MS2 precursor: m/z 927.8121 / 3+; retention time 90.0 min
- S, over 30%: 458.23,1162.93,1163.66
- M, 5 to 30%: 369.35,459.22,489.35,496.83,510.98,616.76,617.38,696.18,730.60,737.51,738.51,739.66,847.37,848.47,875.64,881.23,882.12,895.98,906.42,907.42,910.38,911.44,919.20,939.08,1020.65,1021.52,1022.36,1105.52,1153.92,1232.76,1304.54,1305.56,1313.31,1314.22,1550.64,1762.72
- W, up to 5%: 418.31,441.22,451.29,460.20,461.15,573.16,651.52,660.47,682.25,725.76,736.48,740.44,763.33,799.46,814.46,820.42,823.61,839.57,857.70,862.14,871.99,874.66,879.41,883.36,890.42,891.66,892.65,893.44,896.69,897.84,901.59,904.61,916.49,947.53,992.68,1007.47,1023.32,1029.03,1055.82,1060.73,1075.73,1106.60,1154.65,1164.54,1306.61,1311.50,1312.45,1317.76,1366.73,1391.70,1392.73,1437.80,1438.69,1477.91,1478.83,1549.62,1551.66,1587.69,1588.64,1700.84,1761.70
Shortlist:
* [TMTpro]-K[TMTpro]PSVPDSASPADDSFVDPGER	high
PTMs: a TMTpro tag on the N-terminus and a TMTpro tag on K1 | Elemental formula: C108[13C]14H191N27[15N]4O42 | Calculated monoisotopic mass: 2780.4114 Da | Precursor error: +1.1 ppm | Explained intensity: 52% | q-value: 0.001 | Source protein: SH2/SH3 adapter protein NCK1 (NCK1, P16333) | Neutral mass: 2780.414 Da | Order taken from the database: P2-V4, P5-D6, S7-A8, P10-D12, S14-V16, P18-R21
Ion assignments: 441.22 = y4-NH3, 458.23 = y4, 459.22 = y4 iso1, 510.98 = b4²⁺, 573.16 = y5, 616.76 = b6²⁺, 696.18 = b8²⁺ or y13²⁺, 737.51 = b1, 738.51 = b1 iso1, 739.66 = b9²⁺, 881.23 = b12²⁺ or y17²⁺, 904.61 = b3-NH3, 906.42 = y8, 1020.65 = b4, 1021.52 = y9, 1022.36 = y9 iso1, 1105.52 = b16²⁺, 1162.93 = b17²⁺, 1232.76 = b6, 1304.54 = y12, 1391.70 = y13, 1392.73 = y13 iso1, 1477.91 = b9, 1478.83 = b9 iso1, 1549.62 = y15, 1761.70 = y17

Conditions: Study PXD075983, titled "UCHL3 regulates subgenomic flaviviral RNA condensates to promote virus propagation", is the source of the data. The sample originates from Homo sapiens. Biotin-labelled proteins captured on streptavidin magnetic beads, eluted by boiling, digested, TMT labelled, peptides fractionated; LC-MS/MS on Q Exactive Orbitrap. Sample conditions: strain: HEK293; material: streptavidin pulldown of cell lysate; extract: biotinylated proteins (BASU proximity labelling, streptavidin enrichment); mixed conditions: ZIKV sfRNA-BoxB or control RNA motif, Zika virus or mock infection. The sample was digested using trypsin. Run on Q Exactive HF, fragmented with CID. Expect fragment mass errors of up to 0.5 m/z.